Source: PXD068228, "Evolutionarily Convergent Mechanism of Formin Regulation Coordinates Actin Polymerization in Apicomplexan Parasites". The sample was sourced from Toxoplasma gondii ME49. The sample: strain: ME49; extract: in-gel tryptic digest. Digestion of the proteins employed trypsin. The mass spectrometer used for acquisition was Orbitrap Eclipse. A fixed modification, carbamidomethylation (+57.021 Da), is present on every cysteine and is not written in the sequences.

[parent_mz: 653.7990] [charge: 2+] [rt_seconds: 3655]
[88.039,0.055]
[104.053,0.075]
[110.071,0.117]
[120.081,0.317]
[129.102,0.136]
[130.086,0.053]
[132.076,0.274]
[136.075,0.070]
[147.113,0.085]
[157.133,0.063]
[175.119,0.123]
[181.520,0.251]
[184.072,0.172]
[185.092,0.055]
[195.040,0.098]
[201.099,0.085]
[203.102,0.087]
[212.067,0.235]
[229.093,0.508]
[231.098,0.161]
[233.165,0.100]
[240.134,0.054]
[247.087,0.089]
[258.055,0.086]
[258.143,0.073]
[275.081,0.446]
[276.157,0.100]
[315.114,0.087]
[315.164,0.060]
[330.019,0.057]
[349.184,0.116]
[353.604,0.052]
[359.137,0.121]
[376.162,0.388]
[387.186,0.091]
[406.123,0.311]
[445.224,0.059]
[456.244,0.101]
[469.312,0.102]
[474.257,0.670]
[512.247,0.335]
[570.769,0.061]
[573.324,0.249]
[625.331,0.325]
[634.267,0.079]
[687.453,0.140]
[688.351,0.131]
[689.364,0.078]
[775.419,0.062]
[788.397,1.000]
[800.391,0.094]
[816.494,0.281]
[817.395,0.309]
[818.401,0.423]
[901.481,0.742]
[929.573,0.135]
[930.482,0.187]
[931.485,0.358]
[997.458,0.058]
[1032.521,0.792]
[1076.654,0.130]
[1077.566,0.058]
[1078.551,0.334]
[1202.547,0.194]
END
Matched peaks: y6 at 788.397 | y8 at 1032.521 | y7 at 901.481 | b2 at 275.081 | y4 at 512.247 | y5 at 625.331 | b3 at 406.123 | y1 at 175.119 | y3 at 349.184 | a2 at 247.087 | b2-NH3 at 258.055 | imm. M at 104.053 | imm. Y at 136.075
ID: NCMLYIYSSR
Confidence: 99%
Mods: only the fixed ones | Molecular formula: C56H87N15O17S2 | Calculated mass: 1305.5846 Da | Error: -0.9 ppm | Share of listed intensity explained: 35% | Cleavages seen: 7 of 9 | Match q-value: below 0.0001
Likely co-fragmented peptide: NNFLEDVPTEK, charge 2, m/z 653.32; its peaks: y1 at 147.113 | b2 at 229.093 | y2 at 276.157 | b3 at 376.162 | y4 at 474.257 | y5 at 573.324 | y6 at 688.351 | y7 at 817.395 | y8 at 930.482